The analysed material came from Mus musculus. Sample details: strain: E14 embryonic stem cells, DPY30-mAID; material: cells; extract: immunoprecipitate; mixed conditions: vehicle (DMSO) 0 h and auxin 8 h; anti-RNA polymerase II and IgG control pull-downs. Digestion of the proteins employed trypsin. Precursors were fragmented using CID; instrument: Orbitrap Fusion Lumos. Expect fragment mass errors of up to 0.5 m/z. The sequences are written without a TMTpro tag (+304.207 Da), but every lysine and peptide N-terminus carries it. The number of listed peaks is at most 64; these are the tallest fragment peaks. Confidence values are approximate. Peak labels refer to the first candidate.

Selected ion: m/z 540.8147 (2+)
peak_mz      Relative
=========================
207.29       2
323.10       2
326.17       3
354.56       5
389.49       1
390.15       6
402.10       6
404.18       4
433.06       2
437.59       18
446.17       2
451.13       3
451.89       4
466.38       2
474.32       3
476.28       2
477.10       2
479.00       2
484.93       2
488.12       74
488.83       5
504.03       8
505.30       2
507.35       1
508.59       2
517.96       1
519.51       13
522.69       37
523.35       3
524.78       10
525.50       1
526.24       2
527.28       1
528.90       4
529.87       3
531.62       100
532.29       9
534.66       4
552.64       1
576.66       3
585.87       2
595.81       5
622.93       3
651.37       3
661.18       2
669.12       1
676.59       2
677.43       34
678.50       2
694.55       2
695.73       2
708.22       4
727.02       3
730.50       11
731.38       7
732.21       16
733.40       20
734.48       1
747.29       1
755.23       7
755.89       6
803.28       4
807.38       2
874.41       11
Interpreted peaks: {"y8": 677.43, "b1 +V": 404.18, "b4 +GTV": 661.18, "b5 +A": 732.21, "b6 +A": 803.28, "b7 +A": 874.41, "y5-H2O": 402.10, "p-H2O^2+": 531.62, "y8 M+1": 678.50}
Candidate peptides:
- VGTVAAATS | 0.95
Mods: only the fixed ones
Calculated mass: 1079.6147 Da
Intensity explained: 35%
Bond coverage: 5 of 8
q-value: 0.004
From protein: Polyadenylate-binding protein (Pabpc4, Q6PHQ9)
Location: 652-660
Precursor neutral mass: 1079.615 Da